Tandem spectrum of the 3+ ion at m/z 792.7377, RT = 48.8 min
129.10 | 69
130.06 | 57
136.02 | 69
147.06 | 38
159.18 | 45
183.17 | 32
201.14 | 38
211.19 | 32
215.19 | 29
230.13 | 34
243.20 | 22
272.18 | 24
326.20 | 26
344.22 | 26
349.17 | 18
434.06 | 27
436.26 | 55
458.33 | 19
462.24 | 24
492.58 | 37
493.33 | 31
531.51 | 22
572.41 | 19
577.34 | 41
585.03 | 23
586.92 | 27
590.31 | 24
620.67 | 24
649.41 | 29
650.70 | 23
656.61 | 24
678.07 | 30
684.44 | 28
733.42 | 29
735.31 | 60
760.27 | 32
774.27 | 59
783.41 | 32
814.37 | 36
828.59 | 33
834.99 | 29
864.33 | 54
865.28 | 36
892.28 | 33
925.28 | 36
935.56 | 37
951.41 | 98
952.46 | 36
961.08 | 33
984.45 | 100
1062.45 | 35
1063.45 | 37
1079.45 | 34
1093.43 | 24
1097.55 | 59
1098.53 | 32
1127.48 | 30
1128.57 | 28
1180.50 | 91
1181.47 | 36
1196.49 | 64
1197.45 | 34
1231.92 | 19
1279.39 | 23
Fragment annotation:
129.10 a1
349.17 y3
436.26 b9 2+
462.24 y4
577.34 y5
590.31 b12-NH3 2+ or b12-H2O 2+
649.41 b13 2+
735.31 y7
774.27 b8
864.33 y8
865.28 y8 isotope
951.41 y9
952.46 y9 isotope
984.45 b10
1079.45 y10
1097.55 b11
1098.53 b11 isotope
1180.50 y11
1181.47 y11 isotope
Peptide candidates:
  RLGDSSSAPLLVTQSEGTDLSSR, probability 99%
Formula: C97H166N30O39
Calculated monoisotopic mass: 2375.1928 Da
Matched intensity: 40%
Cleavages seen: 12 of 22
Taxon: Mus musculus
Precursor neutral mass: 2375.191 Da
Order taken from the database: R1-A8, G17-T18, S21-R23

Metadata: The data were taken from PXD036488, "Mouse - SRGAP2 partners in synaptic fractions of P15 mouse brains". The biological material was derived from Mus musculus. Sample conditions: strain: Swiss; material: brain synaptic membrane fraction; time: postnatal day 15; extract: co-immunoprecipitation, on-bead tryptic digest. Proteins were subjected to digestion with trypsin. The instrument was Orbitrap Fusion, and the fragmentation method was HCD. The fragment scans are low resolution (about ±0.5 m/z).